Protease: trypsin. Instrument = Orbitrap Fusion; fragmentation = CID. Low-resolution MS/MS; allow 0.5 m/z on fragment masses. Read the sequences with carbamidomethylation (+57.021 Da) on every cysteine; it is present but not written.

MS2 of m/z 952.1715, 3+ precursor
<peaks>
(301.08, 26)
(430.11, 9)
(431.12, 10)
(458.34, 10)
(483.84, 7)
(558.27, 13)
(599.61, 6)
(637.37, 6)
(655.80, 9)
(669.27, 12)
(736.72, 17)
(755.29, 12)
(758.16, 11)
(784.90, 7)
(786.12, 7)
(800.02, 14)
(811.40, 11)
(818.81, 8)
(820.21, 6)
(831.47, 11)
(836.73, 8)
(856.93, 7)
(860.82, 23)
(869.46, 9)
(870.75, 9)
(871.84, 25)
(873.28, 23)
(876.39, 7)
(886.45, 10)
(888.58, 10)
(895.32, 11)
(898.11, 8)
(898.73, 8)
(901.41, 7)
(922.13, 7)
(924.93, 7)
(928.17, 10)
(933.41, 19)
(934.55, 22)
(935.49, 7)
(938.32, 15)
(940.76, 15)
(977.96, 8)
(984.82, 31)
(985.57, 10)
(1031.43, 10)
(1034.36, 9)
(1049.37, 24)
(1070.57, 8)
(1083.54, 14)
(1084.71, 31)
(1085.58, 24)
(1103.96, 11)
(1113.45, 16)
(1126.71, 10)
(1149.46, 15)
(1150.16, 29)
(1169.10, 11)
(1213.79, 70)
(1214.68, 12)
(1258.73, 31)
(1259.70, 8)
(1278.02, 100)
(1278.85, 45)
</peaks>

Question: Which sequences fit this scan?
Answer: YHEKEAEIIAQAGRPGAVTIATNMAGR
Confidence: 0.99
Lower-ranked matches: n/a

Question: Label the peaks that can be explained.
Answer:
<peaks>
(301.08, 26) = b2
(430.11, 9) = b3
(431.12, 10) = n/a
(458.34, 10) = n/a
(483.84, 7) = n/a
(558.27, 13) = b4
(599.61, 6) = n/a
(637.37, 6) = n/a
(655.80, 9) = n/a
(669.27, 12) = b5-H2O
(736.72, 17) = y15^2
(755.29, 12) = n/a
(758.16, 11) = b6
(784.90, 7) = n/a
(786.12, 7) = n/a
(800.02, 14) = n/a
(811.40, 11) = n/a
(818.81, 8) = n/a
(820.21, 6) = n/a
(831.47, 11) = n/a
(836.73, 8) = n/a
(856.93, 7) = n/a
(860.82, 23) = n/a
(869.46, 9) = b7-H2O or b25-H2O^3
(870.75, 9) = n/a
(871.84, 25) = y18^2
(873.28, 23) = n/a
(876.39, 7) = b16^2
(886.45, 10) = n/a
(888.58, 10) = n/a
(895.32, 11) = n/a
(898.11, 8) = y26^3
(898.73, 8) = n/a
(901.41, 7) = n/a
(922.13, 7) = n/a
(924.93, 7) = n/a
(928.17, 10) = y19^2
(933.41, 19) = n/a
(934.55, 22) = y9
(935.49, 7) = y9 isotope
(938.32, 15) = n/a
(940.76, 15) = n/a
(977.96, 8) = n/a
(984.82, 31) = y20^2
(985.57, 10) = n/a
(1031.43, 10) = n/a
(1034.36, 9) = n/a
(1049.37, 24) = y21^2
(1070.57, 8) = n/a
(1083.54, 14) = n/a
(1084.71, 31) = y22^2
(1085.58, 24) = n/a
(1103.96, 11) = b21^2
(1113.45, 16) = b9
(1126.71, 10) = n/a
(1149.46, 15) = y23^2
(1150.16, 29) = n/a
(1169.10, 11) = n/a
(1213.79, 70) = n/a
(1214.68, 12) = n/a
(1258.73, 31) = y13
(1259.70, 8) = y13 isotope
(1278.02, 100) = y25^2
(1278.85, 45) = n/a
</peaks>

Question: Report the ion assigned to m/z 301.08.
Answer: The m/z 301.08 peak is b2, meaning the first 2 residues (YH), charge 1+.